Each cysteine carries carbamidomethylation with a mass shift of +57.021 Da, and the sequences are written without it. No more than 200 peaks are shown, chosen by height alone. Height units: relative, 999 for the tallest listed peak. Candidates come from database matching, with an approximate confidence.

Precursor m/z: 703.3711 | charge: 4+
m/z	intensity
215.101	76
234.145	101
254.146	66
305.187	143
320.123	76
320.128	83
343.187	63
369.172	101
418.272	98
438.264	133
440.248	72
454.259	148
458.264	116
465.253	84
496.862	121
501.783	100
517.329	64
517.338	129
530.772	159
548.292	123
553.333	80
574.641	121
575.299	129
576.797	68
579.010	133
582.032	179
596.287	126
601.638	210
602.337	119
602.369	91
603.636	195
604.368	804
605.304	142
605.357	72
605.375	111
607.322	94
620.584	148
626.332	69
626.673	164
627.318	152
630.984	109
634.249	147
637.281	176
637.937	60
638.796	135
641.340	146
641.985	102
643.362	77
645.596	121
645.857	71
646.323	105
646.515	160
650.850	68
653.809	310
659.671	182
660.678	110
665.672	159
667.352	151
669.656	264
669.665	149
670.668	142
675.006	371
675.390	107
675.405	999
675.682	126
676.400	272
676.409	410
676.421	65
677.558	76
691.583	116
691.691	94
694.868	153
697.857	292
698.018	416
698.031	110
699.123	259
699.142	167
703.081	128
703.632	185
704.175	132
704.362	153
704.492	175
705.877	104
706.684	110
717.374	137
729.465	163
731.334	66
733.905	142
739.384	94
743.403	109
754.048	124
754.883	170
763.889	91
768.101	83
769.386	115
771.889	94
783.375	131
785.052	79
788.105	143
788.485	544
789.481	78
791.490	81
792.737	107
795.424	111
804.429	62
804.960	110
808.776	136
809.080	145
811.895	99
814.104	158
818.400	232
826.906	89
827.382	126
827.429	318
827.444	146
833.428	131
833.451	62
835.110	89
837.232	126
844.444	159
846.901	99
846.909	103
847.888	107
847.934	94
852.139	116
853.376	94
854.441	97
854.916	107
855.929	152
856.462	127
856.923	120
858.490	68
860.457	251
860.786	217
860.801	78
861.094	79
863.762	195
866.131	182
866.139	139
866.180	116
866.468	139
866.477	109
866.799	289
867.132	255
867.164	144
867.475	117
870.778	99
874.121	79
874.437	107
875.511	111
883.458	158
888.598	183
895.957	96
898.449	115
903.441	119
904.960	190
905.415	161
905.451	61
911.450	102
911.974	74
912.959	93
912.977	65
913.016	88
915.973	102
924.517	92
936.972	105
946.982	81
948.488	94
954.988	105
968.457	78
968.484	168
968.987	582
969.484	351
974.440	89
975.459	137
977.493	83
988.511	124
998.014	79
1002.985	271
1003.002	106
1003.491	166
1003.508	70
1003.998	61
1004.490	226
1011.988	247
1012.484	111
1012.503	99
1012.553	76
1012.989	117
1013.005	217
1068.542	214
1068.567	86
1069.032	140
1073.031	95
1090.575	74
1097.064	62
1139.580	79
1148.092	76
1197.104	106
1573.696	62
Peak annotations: [(234.145, "y2 +SK"), (305.187, "y3 +A"), (418.272, "y4 +I"), (517.338, "y5 +V"), (604.368, "y6 +S"), (675.405, "y7 +A"), (788.485, "y8 +L"), (875.511, "y9 +S"), (438.264, "y9++"), (895.957, "y19++"), (743.403, "y23+++"), (814.104, "y25+++ +PD"), (866.131, "y27+++ +VG"), (215.101, "b2 +DV"), (795.424, "b8"), (854.441, "b17++"), (911.450, "b19++ +GG"), (968.484, "b20++ +N"), (1011.988, "b21++ +S"), (675.006, "b21+++"), (1068.542, "b22++ +L"), (1197.104, "b25++ +ASV"), (858.490, "y9-NH3"), (667.352, "y14-H2O++"), (739.384, "y16-H2O++"), (501.783, "b10-H2O++"), (771.889, "b16-H2O++"), (874.437, "b18-NH3++"), (1002.985, "b21-H2O++"), (699.123, "prec-NH3++++"), (553.333, "int(PDVIK)"), (605.375, "y6 isotope"), (676.409, "y7 isotope"), (866.468, "y27+++ isotope"), (866.799, "y27+++ 2nd isotope"), (867.132, "y27+++ 3rd isotope"), (1003.491, "b21-H2O++ isotope"), (1003.998, "b21-H2O++ 2nd isotope"), (1012.484, "b21++ isotope"), (1012.989, "b21++ 2nd isotope")]
Best hit: DVVGPDVIKPGTHGSTFGGNSLASVIASK (90%)
Modifications: none
Mass error: -2.0 ppm
Matched intensity: 28%
Species: Candidatus Lokiarchaeum
Observed mass: 2809.455 Da

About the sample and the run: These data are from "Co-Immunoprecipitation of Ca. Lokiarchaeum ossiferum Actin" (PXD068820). Organism of origin: Candidatus Lokiarchaeum ossiferum. Sample details: material: formaldehyde-crosslinked cell lysate; treatment: anti-Lokiactin antibody pull-down; extract: immunoprecipitation, on-bead digest. enzyme=trypsin. Spectra were acquired on timsTOF HT.